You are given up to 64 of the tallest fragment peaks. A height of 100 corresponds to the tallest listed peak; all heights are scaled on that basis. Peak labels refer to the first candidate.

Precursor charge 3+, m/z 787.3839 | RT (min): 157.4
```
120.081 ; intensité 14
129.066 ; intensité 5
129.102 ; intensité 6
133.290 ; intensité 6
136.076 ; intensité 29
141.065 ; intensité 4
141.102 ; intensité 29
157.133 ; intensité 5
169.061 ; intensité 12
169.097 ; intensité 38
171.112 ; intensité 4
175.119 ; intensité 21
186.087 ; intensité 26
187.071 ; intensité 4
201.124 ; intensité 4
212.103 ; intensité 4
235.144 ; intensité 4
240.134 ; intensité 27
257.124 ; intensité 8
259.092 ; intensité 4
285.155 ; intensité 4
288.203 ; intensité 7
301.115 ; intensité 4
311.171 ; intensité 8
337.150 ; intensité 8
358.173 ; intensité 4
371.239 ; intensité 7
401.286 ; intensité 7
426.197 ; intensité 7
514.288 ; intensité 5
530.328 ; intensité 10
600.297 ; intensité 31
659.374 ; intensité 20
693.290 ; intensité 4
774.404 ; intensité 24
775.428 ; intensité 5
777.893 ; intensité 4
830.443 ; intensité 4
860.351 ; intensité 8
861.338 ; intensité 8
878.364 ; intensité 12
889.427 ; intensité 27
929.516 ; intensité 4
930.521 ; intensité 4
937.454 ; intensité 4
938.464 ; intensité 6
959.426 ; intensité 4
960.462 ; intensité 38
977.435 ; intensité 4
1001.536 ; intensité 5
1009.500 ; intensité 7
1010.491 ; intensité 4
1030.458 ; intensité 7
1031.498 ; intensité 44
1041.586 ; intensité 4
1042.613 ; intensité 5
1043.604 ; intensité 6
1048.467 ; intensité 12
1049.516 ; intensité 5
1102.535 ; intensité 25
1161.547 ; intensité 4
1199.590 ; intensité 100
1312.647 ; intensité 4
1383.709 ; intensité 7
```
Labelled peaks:
175.119 → y1
288.203 → y2
401.286 → y3
530.328 → y4
659.374 → y5
774.404 → y6
889.427 → y7
960.462 → y8
1031.498 → y9
1102.535 → y10
1199.590 → y11
600.297 → y11²⁺
1383.709 → y13
186.087 → b2
257.124 → b3
358.173 → b4
693.290 → b7
878.364 → b9
977.435 → b10
1048.467 → b11
1161.547 → b12
169.061 → b2-NH3
860.351 → b9-H2O
861.338 → b9-NH3
959.426 → b10-H2O
1030.458 → b11-H2O
141.102 → int PA-CO
169.097 → int PA
171.112 → int AV
187.071 → int AD
240.134 → int PAA
259.092 → int EE
285.155 → int NAV
301.115 → int DNA
311.171 → int PAAA
426.197 → int PAAAD
136.076 → immonium Y
ID: GQATGYDNAVALPAAADDEEIIR
Assignment confidence: 99%
PTMs: none
Chemical formula: C100H158N28O38
Calculated mass: 2359.1292 Da
Share of listed intensity explained: 81%
Cleavages seen: 18 of 22
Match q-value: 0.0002
Order taken from the database: G1-Q2, G5-D7, N8-A9

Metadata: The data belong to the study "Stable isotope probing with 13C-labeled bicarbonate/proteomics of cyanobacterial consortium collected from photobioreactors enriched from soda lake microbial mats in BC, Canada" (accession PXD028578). Taxonomy: Phormidium sp. OSCR. Stable isotope probing with 13C-bicarbonate combined with metaproteomics was used to follow carbon transfer from the cyanobacterium Candidatus Phormidium alkaliphilum to heterotrophic members of an alkaliphilic soda-lake consortium. Cultures from a stirred photobioreactor received 2% 13C bicarbonate under a 16:8 h light:dark cycle. Samples were taken initially and at the end of each day and night over two days. Cell pellets lysed in SDT buffer with bead beating and heating; FASP tryptic digestion; nanoLC on 50 cm PepMap C18 column, 260 min gradient, Q Exactive Plus Orbitrap; 13C/12C of peptides by Calis-p. The sample: material: cell pellet; treatment: 13C-bicarbonate (2% 13C); setting: stirred photobioreactor, 16:8 h light:dark. The peptides result from digestion with trypsin. Acquired with HCD fragmentation.